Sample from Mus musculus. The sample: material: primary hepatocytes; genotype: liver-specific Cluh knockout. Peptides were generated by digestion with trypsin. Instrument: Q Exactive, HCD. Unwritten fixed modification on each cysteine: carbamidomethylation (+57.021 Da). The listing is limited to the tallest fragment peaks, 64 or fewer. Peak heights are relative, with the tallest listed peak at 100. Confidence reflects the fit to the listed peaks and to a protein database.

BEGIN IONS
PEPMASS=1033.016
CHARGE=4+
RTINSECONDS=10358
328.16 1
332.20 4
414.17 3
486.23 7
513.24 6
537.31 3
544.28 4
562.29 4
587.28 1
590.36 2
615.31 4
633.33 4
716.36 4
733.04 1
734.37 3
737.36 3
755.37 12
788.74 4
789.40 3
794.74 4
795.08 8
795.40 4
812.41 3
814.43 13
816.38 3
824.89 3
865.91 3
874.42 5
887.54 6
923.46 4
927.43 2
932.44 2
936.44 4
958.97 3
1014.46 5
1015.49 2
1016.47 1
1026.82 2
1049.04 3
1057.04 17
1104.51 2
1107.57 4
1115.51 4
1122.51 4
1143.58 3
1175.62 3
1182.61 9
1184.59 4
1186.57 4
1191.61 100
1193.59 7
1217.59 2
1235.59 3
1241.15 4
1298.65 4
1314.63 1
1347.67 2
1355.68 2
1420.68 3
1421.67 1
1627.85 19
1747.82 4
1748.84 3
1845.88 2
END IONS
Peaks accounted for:
328.16  NNV internal
332.20  b3
414.17  NANN internal
486.23  PVAW(+31.99) internal
537.31  PATPVA internal
544.28  b5-H2O
562.29  b5
590.36  y5
615.31  b6-H2O
633.33  b6
716.36  b7-H2O
734.37  b7
794.74  y22^3
795.08  y22^3 M+1
814.43  y15^2
887.54  y8
923.46  y16^2
936.44  b9
958.97  y17^2
1057.04  y19^2
1104.51  b10-H2O
1107.57  y20^2
1122.51  b10
1182.61  y22-H2O^2
1191.61  y22^2
1217.59  b11-H2O
1235.59  b11
1241.15  y23^2
1298.65  y12-NH3
1420.68  b13
1627.85  y15
1747.82  b16
1748.84  y32^2
1845.88  y16
Assignment: LFATEATSDWLNANNVPATPVAW(+31.99)PSQEGQNPSLSSIRK (40%)
Neutral mass: 4128.035 Da